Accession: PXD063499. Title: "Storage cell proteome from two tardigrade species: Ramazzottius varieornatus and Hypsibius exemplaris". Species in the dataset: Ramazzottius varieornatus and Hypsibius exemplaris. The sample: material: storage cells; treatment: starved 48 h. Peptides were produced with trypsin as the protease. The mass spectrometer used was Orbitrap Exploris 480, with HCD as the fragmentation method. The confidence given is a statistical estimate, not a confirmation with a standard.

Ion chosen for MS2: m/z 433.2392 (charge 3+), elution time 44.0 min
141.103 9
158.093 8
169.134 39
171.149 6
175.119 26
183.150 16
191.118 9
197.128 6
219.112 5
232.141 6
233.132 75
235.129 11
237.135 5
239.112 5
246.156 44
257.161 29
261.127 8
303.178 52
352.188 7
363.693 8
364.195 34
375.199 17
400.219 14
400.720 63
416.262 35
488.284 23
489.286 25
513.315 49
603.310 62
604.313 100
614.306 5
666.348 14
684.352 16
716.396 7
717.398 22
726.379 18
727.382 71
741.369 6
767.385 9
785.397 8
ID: FAVHTGATPIAGR, 99%
Modified residues: none
Calculated mass: 1296.6939 Da
Share of listed intensity explained: 26%
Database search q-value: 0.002
Residues whose order the peaks leave open: F1-A2, V3-A7
Peak labels:
141.103 9 ?
158.093 8 y1-NH3
169.134 39 ?
171.149 6 ?
175.119 26 y1
183.150 16 ?
191.118 9 a2
197.128 6 ?
219.112 5 b2
232.141 6 y2
233.132 75 ?
235.129 11 ?
237.135 5 ?
239.112 5 ?
246.156 44 ?
257.161 29 y5++
261.127 8 ?
303.178 52 y3
352.188 7 ?
363.693 8 ?
364.195 34 ?
375.199 17 ?
400.219 14 ?
400.720 63 ?
416.262 35 y4
488.284 23 ?
489.286 25 ?
513.315 49 y5
603.310 62 ?
604.313 100 ?
614.306 5 ?
666.348 14 ?
684.352 16 b7
716.396 7 ?
717.398 22 ?
726.379 18 ?
727.382 71 ?
741.369 6 ?
767.385 9 b8-H2O
785.397 8 b8